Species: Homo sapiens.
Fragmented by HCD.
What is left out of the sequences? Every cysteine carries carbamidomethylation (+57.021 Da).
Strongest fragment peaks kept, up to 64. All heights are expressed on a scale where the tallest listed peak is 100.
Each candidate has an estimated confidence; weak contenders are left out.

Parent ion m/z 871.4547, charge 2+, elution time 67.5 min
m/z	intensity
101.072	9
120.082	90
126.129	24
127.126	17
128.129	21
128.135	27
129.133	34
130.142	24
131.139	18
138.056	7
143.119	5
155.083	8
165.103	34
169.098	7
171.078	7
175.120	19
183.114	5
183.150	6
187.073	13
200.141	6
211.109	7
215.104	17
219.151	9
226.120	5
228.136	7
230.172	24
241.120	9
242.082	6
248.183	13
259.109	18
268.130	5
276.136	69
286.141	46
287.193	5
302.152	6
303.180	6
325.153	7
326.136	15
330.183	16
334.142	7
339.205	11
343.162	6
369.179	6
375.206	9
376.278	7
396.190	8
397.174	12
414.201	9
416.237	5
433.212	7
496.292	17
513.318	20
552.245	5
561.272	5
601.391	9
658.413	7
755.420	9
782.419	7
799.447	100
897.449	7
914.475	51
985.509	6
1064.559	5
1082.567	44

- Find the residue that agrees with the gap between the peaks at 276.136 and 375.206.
  It works out to 99.070, which fits valine (V) (residue mass 99.068).

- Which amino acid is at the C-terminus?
  Arginine, written R.

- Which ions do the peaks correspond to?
  175.120 -> y1, 303.180 -> y2, 513.318 -> y4, 799.447 -> y7, 914.475 -> y8, 985.509 -> y9, 1082.567 -> y10, 276.136 -> b2, 375.206 -> b3, 561.272 -> b5, 496.292 -> y4-NH3, 782.419 -> y7-NH3, 897.449 -> y8-NH3, 1064.559 -> y10-H2O, 259.109 -> b2-NH3, 169.098 -> int(PA), 187.073 -> int(DA), 200.141 -> int(QV-CO), 215.104 -> int(VD), 228.136 -> int(QV), 286.141 -> int(VDA), 339.205 -> int(PIQ), 343.162 -> int(QVD), 414.201 -> int(QVDA), 101.072 -> immonium Q, 120.082 -> immonium F

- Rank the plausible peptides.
  FQVDAVPAN(deam)GQTPIQR (firm)